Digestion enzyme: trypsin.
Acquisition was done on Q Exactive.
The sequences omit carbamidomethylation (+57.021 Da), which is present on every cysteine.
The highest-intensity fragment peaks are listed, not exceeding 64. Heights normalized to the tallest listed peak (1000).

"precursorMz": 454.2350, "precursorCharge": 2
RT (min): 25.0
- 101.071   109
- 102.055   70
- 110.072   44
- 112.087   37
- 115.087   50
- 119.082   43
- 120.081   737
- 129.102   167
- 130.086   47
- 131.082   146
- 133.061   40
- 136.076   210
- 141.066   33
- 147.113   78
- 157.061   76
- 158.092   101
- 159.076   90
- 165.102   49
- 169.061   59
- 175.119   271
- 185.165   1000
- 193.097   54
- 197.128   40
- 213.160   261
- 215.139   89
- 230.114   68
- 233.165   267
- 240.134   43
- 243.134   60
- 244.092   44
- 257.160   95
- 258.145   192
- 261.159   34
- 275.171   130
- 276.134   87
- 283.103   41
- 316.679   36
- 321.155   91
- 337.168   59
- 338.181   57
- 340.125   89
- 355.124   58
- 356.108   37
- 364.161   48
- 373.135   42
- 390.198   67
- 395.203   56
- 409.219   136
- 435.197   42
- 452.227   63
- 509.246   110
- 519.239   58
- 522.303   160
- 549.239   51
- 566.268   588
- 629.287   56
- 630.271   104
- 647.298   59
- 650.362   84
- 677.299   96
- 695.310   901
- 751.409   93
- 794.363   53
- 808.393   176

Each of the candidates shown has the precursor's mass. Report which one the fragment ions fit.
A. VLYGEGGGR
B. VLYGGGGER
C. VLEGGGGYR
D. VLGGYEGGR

C fits best. Matched b and y ions by option: 4 for A, 4 for B, 9 for C and 4 for D.

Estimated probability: 0.99
Ions assigned: 175.119 y1+ | 338.181 y2+ | 395.203 y3+ | 452.227 y4+ | 509.246 y5+ | 566.268 y6+ | 695.310 y7+ | 808.393 y8+ | 213.160 b2+ | 158.092 y1-NH3+ | 321.155 y2-NH3+ | 435.197 y4-NH3+ | 549.239 y6-NH3+ | 677.299 y7-H2O+ | 185.165 a2+ | 215.139 int. LE-CO | 243.134 int. LE | 244.092 int. EGG | 102.055 E immonium | 112.087 R-NH3 immonium | 136.076 Y immonium